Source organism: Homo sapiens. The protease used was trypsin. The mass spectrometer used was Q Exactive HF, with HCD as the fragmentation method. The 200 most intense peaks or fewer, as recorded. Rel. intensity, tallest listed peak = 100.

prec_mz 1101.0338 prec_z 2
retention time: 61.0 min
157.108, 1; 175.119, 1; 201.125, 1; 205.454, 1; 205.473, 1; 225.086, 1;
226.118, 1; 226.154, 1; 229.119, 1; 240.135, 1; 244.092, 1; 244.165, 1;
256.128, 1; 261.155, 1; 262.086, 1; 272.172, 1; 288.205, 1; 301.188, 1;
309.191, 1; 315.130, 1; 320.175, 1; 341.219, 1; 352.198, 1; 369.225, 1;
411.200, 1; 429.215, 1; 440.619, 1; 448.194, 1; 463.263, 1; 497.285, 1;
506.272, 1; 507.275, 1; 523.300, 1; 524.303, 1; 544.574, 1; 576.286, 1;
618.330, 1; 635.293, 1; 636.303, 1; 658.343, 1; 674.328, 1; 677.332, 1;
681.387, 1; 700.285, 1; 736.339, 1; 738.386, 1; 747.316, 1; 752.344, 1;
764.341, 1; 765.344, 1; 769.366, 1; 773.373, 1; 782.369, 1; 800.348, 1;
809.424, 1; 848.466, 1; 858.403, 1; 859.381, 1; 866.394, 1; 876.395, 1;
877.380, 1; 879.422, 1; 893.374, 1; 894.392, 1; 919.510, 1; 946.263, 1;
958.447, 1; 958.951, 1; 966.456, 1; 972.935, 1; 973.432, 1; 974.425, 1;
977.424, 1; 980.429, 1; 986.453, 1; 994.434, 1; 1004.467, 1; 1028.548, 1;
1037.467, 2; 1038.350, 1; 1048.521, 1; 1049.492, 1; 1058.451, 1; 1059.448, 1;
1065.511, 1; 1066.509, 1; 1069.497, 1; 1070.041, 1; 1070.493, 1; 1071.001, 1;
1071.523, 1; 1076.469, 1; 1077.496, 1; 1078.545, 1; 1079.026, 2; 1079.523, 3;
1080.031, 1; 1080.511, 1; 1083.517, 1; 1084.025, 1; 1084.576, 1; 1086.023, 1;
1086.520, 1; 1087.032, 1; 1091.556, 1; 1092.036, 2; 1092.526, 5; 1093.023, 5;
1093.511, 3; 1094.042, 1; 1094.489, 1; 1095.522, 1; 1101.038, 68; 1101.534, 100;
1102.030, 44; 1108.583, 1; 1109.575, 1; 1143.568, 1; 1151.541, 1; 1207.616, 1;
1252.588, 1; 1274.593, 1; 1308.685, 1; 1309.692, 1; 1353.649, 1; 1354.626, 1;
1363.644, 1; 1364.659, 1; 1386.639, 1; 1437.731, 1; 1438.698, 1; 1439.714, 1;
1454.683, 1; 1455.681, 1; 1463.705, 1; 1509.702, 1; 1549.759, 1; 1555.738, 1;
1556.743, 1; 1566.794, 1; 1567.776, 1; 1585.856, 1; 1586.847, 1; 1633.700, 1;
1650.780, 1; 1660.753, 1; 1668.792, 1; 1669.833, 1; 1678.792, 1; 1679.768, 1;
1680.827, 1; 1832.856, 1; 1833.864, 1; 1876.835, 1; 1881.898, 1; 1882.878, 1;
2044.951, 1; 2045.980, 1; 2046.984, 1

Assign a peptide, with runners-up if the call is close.
* RYWEEETVPTTAGASPGPPR: 99%

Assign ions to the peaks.
175.119 is y1, 272.172 is y2, 369.225 is y3, 523.300 is y5, 738.386 is y8, 809.424 is y9, 506.272 is y11 2+, 1108.583 is y12, 1308.685 is y14, 1437.731 is y15, 1566.794 is y16, 1881.898 is y18, 2044.951 is y19, 320.175 is b2, 635.293 is b4, 764.341 is b5, 893.374 is b6, 994.434 is b7, 1093.511 is b8, 1463.705 is b12, 1678.792 is b15, 1832.856 is b17, 157.108 is y1-H2O, 352.198 is y3-NH3, 1091.556 is y12-NH3, 1549.759 is y16-NH3, 747.316 is b5-NH3, 1076.469 is b8-NH3, 1274.593 is b10-NH3, 752.344 is b13-NH3 2+, 1660.753 is b15-H2O, 879.422 is b16-H2O 2+, 736.339 is a5, 1650.780 is a15, 1092.036 is parent-H2O 2+, 1092.526 is parent-NH3 2+, 1101.038 is parent 2+, 201.125 is internal TV, 256.128 is internal ASP, 524.303 is y5 isotope, 765.344 is b5 isotope, 1093.023 is parent-NH3 2+ isotope, 1101.534 is parent 2+ isotope, 1102.030 is parent 2+ 2nd isotope, 1309.692 is y14 isotope, 1833.864 is b17 isotope